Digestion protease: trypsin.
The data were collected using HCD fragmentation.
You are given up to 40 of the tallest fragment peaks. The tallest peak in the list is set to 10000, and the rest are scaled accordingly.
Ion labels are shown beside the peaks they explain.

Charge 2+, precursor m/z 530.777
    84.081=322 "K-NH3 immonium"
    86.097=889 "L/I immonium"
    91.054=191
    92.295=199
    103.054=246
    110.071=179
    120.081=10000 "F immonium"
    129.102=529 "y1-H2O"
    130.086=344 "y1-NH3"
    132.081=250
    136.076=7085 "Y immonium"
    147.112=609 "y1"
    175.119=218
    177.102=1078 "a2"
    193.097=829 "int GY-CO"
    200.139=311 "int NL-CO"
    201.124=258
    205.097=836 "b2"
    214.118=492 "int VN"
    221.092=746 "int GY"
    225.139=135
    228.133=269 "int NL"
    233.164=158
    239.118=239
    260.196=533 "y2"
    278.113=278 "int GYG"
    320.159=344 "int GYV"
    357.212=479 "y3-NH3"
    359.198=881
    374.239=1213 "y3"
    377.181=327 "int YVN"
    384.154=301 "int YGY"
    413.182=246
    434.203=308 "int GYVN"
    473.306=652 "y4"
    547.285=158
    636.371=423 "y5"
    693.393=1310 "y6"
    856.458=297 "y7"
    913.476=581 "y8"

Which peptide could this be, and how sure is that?
FGYGYVNLK, probability 99%

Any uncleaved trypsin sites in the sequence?
Count: 0.

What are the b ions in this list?
b2.

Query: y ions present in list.
y1, y2, y3, y4, y5, y6, y7 and y8.

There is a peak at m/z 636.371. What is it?
m/z 636.371 = y5; the last 5 residues (YVNLK), charge 1+.